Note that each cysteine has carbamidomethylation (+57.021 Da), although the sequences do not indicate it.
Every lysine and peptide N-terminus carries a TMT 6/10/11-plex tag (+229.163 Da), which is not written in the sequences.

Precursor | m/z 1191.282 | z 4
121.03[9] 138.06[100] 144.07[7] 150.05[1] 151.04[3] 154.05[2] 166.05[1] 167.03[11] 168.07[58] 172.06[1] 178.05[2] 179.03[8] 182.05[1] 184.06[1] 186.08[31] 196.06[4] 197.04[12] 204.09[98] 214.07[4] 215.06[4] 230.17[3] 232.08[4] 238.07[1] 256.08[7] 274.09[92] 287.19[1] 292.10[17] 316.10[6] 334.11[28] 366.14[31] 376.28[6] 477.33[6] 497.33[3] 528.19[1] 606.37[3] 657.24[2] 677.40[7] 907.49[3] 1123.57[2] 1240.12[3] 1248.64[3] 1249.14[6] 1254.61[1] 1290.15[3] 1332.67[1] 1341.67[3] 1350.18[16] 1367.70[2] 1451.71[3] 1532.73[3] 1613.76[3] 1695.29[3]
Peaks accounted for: 376.28 y1 +K; 477.33 y2 +T; 606.37 y3 +E; 677.40 y4 +A; 907.49 y6 +TE; 1123.57 y8 +SE; 1254.61 y9 +M; 1367.70 y10 +L; 287.19 b1 +G; 497.33 b3 +PI; 138.06 ox HexNAc fragment; 144.07 ox HexNAc fragment; 168.07 ox HexNAc-2H2O; 186.08 ox HexNAc-H2O; 204.09 ox HexNAc; 366.14 ox HexHexNAc; 528.19 ox Hex2HexNAc; 1248.64 Y0++; 1350.18 Y1++; 1451.71 Y2++; 1532.73 Y3++; 230.17 tag ion; 1249.14 Y0++ isotope
Hits:
1) GPISCNATVLMSETEAETK plus an N-glycan near 2264 Da; its composition is open, taking the precursor as the M+2 isotope peak (prob. 90%)

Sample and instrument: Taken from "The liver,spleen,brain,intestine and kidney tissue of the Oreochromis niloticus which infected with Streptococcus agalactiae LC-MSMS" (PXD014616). Organism(s): Oreochromis niloticus niloticus. Sample details: fraction: 5. The digesting enzyme was trypsin. Instrument: Q Exactive, HCD.